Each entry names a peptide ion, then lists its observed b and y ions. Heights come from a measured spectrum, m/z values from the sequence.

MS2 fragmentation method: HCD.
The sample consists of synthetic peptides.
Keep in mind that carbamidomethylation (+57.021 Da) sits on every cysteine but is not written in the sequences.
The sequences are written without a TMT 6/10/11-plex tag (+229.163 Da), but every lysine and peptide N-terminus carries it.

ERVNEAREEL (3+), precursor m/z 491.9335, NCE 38
• 132.1019=100.0% = y1
• 258.1606=40.0% = b2++
• 359.2128=30.0% = b1
• 429.2375=50.0% = b5++
• 464.7561=50.0% = b6++
• 542.8067=50.0% = b7++
• 558.2938=10.0% = y9++
• 607.3279=100.0% = b8++
• 617.3253=70.0% = y5
• 671.8492=30.0% = b9++
• 746.3679=20.0% = y6
• 860.4108=40.0% = y7

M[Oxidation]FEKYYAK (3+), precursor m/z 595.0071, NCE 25
• 376.2757=22.0% = y1
• 377.2056=29.0% = b1
• 447.3128=49.0% = y2
• 505.7909=43.0% = b4++
• 524.2740=11.0% = b2
• 565.8524=81.0% = y5++
• 587.3226=69.0% = b5++
• 610.3762=55.0% = y3
• 630.3737=31.0% = y6++
• 653.3166=36.0% = b3
• 668.8542=45.0% = b6++
• 703.9078=100.0% = y7++
• 773.4395=24.0% = y4

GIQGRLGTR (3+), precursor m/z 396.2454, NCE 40
• 175.1190=100.0% = y1
• 276.1666=8.0% = y2
• 287.1917=63.0% = b1
• 330.2010=6.0% = y6++
• 333.1881=56.0% = y3
• 371.2321=15.0% = b5++
• 394.2303=10.0% = y7++
• 400.2757=63.0% = b2
• 446.2722=44.0% = y4
• 450.7723=4.0% = y8++
• 528.3343=17.0% = b3
• 585.3558=24.0% = b4
• 602.3733=15.0% = y5

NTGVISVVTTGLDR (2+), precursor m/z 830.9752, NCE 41
• 175.1190=100.0% = y1
• 290.1459=8.0% = y2
• 344.2131=48.0% = b1
• 403.2299=3.0% = y3
• 445.2608=18.0% = b2
• 460.2514=12.0% = y4
• 502.2823=56.0% = b3
• 561.2991=12.0% = y5
• 601.3507=69.0% = b4
• 662.3468=11.0% = y6
• 714.4348=34.0% = b5
• 761.4152=11.0% = y7
• 801.4668=45.0% = b6
• 860.4836=9.0% = y8
• 900.5352=21.0% = b7
• 947.5156=20.0% = y9
• 999.6036=10.0% = b8
• 1060.5997=19.0% = y10
• 1100.6512=2.0% = b9
• 1159.6681=5.0% = y11
• 1216.6896=14.0% = y12
• 1258.7205=1.0% = b11
• 1317.7373=11.0% = y13
• 1486.8314=8.0% = b13

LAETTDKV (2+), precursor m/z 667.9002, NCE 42
• 343.2543=74.0% = b1
• 414.2914=44.0% = b2
• 475.3441=100.0% = y2
• 543.3340=47.0% = b3
• 590.3711=17.0% = y3
• 609.3607=7.0% = b7++
• 644.3817=25.0% = b4
• 691.4188=18.0% = y4
• 745.4293=9.0% = b5
• 792.4664=22.0% = y5
• 860.4563=61.0% = b6
• 921.5090=10.0% = y6
• 992.5461=23.0% = y7

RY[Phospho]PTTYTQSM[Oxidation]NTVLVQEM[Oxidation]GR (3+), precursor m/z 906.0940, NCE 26
• 175.1190=15.0% = y1
• 232.1404=13.0% = y2
• 379.1758=32.0% = y3
• 508.2184=33.0% = y4
• 546.2598=36.0% = b6++
• 596.7837=23.0% = b7++
• 636.2770=77.0% = y5
• 655.3156=14.0% = y11++
• 660.8130=58.0% = b8++
• 704.3290=52.0% = b9++
• 735.3454=71.0% = y6
• 777.8467=36.0% = b10++
• 834.8682=60.0% = b11++
• 848.4294=100.0% = y7
• 934.9262=28.0% = b13++
• 947.4979=56.0% = y8
• 991.4683=55.0% = b14++
• 1041.0024=50.0% = b15++
• 1048.5455=26.0% = y9
• 1105.0317=16.0% = b16++
• 1162.5885=20.0% = y10
• 1169.5530=20.0% = b17++
• 1396.6559=19.0% = y12

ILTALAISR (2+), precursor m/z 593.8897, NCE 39
• 175.1190=92.0% = y1
• 262.1510=17.0% = y2
• 343.2543=100.0% = b1
• 375.2350=7.0% = y3
• 446.2722=11.0% = y4
• 456.3383=42.0% = b2
• 557.3860=30.0% = b3
• 559.3562=11.0% = y5
• 628.4232=84.0% = b4
• 630.3933=22.0% = y6
• 731.4410=45.0% = y7
• 741.5072=70.0% = b5
• 812.5443=94.0% = b6
• 844.5251=88.0% = y8
• 925.6284=15.0% = b7
• 1012.6604=12.0% = b8

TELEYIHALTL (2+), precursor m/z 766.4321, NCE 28
• 233.1496=3.0% = y2
• 460.2605=1.0% = b2
• 554.3297=9.0% = y5
• 558.3004=67.0% = b7++
• 593.8189=100.0% = b8++
• 650.3610=55.0% = b9++
• 700.8848=31.0% = b10++
• 702.3871=5.0% = b4
• 865.4504=12.0% = b5
• 978.5345=23.0% = b6
• 1115.5934=3.0% = b7

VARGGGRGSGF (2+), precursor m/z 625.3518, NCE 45
• 166.0863=78.0% = y1
• 223.1077=67.0% = y2
• 310.1397=7.0% = y3
• 329.2386=100.0% = b1
• 364.2242=8.0% = b6++
• 400.2757=45.0% = b2
• 442.2748=29.0% = b7++
• 470.7856=12.0% = b8++
• 542.8123=76.0% = b10++
• 556.3768=20.0% = b3
• 637.3052=12.0% = y7
• 670.4198=13.0% = b5
• 694.3267=60.0% = y8
• 727.4412=33.0% = b6

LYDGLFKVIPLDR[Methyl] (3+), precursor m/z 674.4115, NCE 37
• 189.1346=100.0% = y1
• 304.1616=2.0% = y2
• 343.2543=24.0% = b1
• 506.3176=7.0% = b2
• 514.2984=25.0% = y4
• 542.3580=5.0% = y7++
• 615.8922=9.0% = y8++
• 621.3445=38.0% = b3
• 627.3824=10.0% = y5
• 648.3918=34.0% = b7++
• 672.4343=3.0% = y9++
• 678.3660=9.0% = b4
• 697.9260=37.0% = b8++
• 700.9450=45.0% = y10++
• 726.4509=9.0% = y6
• 754.4681=28.0% = b9++
• 758.4584=6.0% = y11++
• 791.4501=8.0% = b5
• 839.9901=14.0% = y12++
• 859.5365=2.0% = b11++
• 917.0499=15.0% = b12++
• 938.5185=4.0% = b6
• 1083.7087=1.0% = y7
• 1230.7771=1.0% = y8
• 1678.9729=1.0% = y12

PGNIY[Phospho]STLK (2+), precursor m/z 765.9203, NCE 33
• 376.2757=100.0% = y1
• 384.2444=12.0% = b2
• 489.3598=15.0% = y2
• 498.2874=23.0% = b3
• 590.4075=7.0% = y3
• 611.3714=17.0% = b4
• 677.4395=10.0% = y4
• 854.4011=6.0% = b5
• 920.4692=13.0% = y5
• 941.4331=4.0% = b6
• 1033.5532=9.0% = y6
• 1042.4808=8.0% = b7
• 1147.5962=6.0% = y7
• 1155.5648=25.0% = b8
• 1204.6177=5.0% = y8

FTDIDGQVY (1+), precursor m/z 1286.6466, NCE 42
• 377.2386=32.0% = b1
• 478.2863=16.0% = b2
• 593.3132=100.0% = b3
• 706.3973=5.0% = b4
• 821.4243=24.0% = b5
• 878.4457=6.0% = b6
• 1006.5043=2.0% = b7

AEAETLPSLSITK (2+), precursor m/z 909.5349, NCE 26
• 301.2073=10.0% = b1
• 376.2757=15.0% = y1
• 430.2499=17.0% = b2
• 477.3234=18.0% = y2
• 501.2870=11.0% = b3
• 590.4075=7.0% = y3
• 630.3297=23.0% = b4
• 677.4395=16.0% = y4
• 731.3773=29.0% = b5
• 790.5236=4.0% = y5
• 844.4614=80.0% = b6
• 877.5556=4.0% = y6
• 941.5141=2.0% = b7
• 974.6083=100.0% = y7
• 1028.5461=4.0% = b8
• 1087.6924=12.0% = y8
• 1141.6302=7.0% = b9
• 1188.7401=15.0% = y9
• 1228.6622=5.0% = b10
• 1317.7827=6.0% = y10
• 1341.7463=5.0% = b11
• 1388.8198=10.0% = y11
• 1442.7939=5.0% = b12
• 1517.8624=6.0% = y12

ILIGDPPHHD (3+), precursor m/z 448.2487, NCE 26
• 134.0448=3.0% = y1
• 253.1113=2.0% = y4++
• 271.1037=15.0% = y2
• 301.6377=100.0% = y5++
• 343.2543=20.0% = b1
• 359.1512=3.0% = y6++
• 387.6619=2.0% = y7++
• 408.1626=10.0% = y3
• 456.3383=85.0% = b2
• 505.2154=31.0% = y4
• 569.4224=15.0% = b3
• 602.2681=58.0% = y5
• 626.4438=18.0% = b4
• 717.2951=2.0% = y6
• 741.4708=60.0% = b5
• 774.3165=10.0% = y7